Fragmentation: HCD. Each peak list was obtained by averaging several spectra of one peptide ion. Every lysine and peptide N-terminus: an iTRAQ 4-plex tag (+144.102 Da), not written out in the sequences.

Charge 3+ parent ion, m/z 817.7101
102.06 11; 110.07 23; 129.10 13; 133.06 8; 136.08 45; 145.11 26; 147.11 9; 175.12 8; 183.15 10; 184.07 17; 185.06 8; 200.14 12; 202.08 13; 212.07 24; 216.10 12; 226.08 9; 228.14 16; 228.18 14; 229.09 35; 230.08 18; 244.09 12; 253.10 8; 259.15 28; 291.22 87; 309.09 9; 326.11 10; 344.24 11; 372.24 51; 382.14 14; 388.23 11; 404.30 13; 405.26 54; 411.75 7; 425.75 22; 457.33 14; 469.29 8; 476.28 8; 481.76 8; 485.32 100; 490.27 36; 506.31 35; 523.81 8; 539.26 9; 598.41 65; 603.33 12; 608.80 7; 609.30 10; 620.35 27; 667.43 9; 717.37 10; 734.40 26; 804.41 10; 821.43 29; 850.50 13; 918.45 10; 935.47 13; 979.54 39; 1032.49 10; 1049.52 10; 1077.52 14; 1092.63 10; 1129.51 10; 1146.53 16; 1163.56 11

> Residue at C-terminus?
The residue is lysine (K).

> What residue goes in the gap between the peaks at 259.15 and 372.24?
Delta = 113.09; match: leucine or isoleucine (L/I) (residue mass 113.08).

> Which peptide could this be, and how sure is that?
  NILLS[+79.9663]S[+79.9663]NEINNNSNNTNK, very strong

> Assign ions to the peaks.
102.06 imm(E), 145.11 tag ion, 184.07 int. NS-H2O, 200.14 int. IN-CO, 202.08 int. NS, 216.10 int. NT, 226.08 int. NE-H2O, 228.14 int. IN, 229.09 int. NN, 244.09 int. NE, 259.15 b1, 291.22 y1, 344.24 a2, 372.24 b2, 388.23 y2-NH3, 405.26 y2, 457.33 a3, 485.32 b3, 506.31 y3, 598.41 b4, 603.33 y4-NH3, 620.35 y4, 667.43 b5-H3PO4, 717.37 y5-NH3, 734.40 y5, 804.41 y6-NH3, 821.43 y6, 918.45 y7-NH3, 935.47 y7, 1032.49 y8-NH3, 1049.52 y8, 1077.52 b8-H3PO4, 1146.53 y9-NH3, 1163.56 y9

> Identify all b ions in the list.
b1, b2, b3 and b4.

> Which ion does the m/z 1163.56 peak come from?
That's y9 at m/z 1163.56, in other words the last 9 residues (NNNSNNTNK), charge 1+.